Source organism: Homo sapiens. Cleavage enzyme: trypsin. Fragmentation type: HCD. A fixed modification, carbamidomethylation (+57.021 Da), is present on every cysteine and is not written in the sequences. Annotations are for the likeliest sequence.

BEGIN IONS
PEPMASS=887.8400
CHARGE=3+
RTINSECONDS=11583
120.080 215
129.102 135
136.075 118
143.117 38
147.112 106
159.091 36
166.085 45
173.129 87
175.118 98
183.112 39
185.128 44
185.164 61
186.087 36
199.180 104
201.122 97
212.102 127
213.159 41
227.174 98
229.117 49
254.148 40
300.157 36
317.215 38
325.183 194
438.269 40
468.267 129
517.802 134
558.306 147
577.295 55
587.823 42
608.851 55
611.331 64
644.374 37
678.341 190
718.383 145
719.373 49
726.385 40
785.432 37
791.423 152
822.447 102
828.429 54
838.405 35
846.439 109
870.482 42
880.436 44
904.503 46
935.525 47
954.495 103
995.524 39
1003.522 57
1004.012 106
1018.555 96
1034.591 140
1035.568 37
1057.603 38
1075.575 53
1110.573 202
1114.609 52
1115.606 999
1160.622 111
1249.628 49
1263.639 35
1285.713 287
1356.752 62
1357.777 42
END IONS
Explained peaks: [(147.112, "y1+"), (577.295, "y5+"), (678.341, "y6+"), (791.423, "y7+"), (904.503, "y8+"), (1018.555, "y9+"), (1115.606, "y10+"), (558.306, "y10++"), (1285.713, "y12+"), (1356.752, "y13+"), (822.447, "b7+"), (935.525, "b8+"), (468.267, "b8++"), (1034.591, "b9+"), (517.802, "b9++"), (129.102, "y1-H2O+"), (608.851, "b11-H2O++"), (644.374, "b12-H2O++"), (870.482, "b17-H2O++"), (173.129, "int(IS-CO)"), (183.112, "int(IS-H2O)"), (185.128, "int(LA)"), (185.164, "int(IV-CO)"), (199.180, "int(IL-CO)"), (201.122, "int(IS)"), (212.102, "int(PN)"), (213.159, "int(IV)"), (227.174, "int(IL)"), (229.117, "int(DI)"), (325.183, "int(IPN)"), (438.269, "int(IPNL)")]
First choice: [Carbamyl]-KHTILADIVISAAGIPNLITADMIK
ID confidence: probable
Elemental formula: C119H205N31O35S
Calculated monoisotopic mass: 2660.4935 Da
Precursor error: +1.8 ppm
Explained intensity: 64%
Protein match: Bifunctional methylenetetrahydrofolate dehydrogenase/cyclohydrolase, mitochondrial (MTHFD2, P13995)
Residues: 242-266
Organism: Homo sapiens
Stretches of unproven order: K1-D7, I10-A12, G14-I15, A21-I24